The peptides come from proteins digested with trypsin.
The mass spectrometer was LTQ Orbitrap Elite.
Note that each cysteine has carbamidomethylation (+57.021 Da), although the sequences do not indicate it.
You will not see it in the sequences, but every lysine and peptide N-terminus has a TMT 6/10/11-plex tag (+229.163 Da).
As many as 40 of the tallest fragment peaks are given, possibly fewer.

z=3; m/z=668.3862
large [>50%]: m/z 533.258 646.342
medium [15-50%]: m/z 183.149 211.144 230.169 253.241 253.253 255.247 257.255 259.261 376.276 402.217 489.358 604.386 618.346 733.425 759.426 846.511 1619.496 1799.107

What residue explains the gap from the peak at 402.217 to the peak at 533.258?
The difference is 131.041, which corresponds to methionine (M), residue mass 131.040.

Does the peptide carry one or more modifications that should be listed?
Yes; deamidation on N2.

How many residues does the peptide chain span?
Residues: 14.

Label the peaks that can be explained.
y1 +K = 376.28, y2 +I = 489.36, y3 +D = 604.39, y4 +E = 733.43, y5 +L = 846.51, b2 +GN[+0.9840] = 402.22, b3 +M = 533.26, b4 +L = 646.34, b5 +L = 759.43, a4 = 618.35, internal-PI-28 = 183.15, internal-PI = 211.14, intact tag = 230.17

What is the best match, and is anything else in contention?
- GN[+0.9840]MLLSTPILEDIK (confidence 0.98)

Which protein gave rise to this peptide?
VWFD domain-containing protein (MGAL_10B092382A, A0A8B6HNF8), residues 1447 to 1460; it is shared, with other genes numbering 1.

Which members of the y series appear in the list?
y1, y2, y3, y4 and y5.

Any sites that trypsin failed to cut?
Zero.

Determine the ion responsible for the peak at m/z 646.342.
Assignment for m/z 646.342: b4, i.e. the first 4 residues (GNML), charge 1+.